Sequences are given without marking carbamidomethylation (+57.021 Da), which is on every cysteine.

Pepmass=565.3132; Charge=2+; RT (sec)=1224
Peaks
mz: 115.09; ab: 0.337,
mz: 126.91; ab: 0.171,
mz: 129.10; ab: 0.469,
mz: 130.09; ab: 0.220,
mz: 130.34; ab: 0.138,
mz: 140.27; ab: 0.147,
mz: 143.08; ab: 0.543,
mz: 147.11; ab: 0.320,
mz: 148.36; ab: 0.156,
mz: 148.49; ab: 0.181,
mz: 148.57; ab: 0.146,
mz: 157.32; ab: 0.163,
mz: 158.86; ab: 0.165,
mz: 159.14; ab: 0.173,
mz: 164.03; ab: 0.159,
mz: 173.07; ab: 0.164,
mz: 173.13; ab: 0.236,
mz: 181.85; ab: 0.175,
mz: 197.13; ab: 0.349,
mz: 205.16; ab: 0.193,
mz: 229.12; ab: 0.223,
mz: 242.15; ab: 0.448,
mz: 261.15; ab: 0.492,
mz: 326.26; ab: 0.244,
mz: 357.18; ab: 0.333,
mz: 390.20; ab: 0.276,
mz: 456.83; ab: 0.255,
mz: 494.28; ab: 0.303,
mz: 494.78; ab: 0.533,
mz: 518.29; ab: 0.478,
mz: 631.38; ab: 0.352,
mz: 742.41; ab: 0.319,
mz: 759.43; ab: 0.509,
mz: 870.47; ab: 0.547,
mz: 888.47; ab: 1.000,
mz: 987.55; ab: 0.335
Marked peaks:
115.09 → a2
129.10 → y1-H2O
130.09 → y1-NH3
143.08 → b2
147.11 → y1
229.12 → VE internal
242.15 → b3
261.15 → y2
357.18 → VEQ internal
390.20 → y3
494.28 → y8++
518.29 → y4
631.38 → y5
742.41 → y6-NH3
759.43 → y6
870.47 → y7-H2O
888.47 → y7
987.55 → y8
First choice: AAVEQLKENK
Posterior probability: 99%
Modifications: none | Chemical formula: C48H84N14O17 | Backbone bonds with an ion: 8 of 9 | Neutral mass: 1128.612 Da | Order not shown by the fragments: none

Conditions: Material from Flavobacterium johnsoniae UW101 was analysed. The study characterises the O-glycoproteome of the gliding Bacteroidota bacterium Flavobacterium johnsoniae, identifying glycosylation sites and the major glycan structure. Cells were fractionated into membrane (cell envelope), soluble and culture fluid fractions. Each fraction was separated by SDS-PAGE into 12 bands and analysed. Recorded for this sample: strain: UW101; extract: SDS-PAGE gel bands, trypsin digest. Proteins were digested with trypsin. Instrument | Orbitrap Fusion Lumos.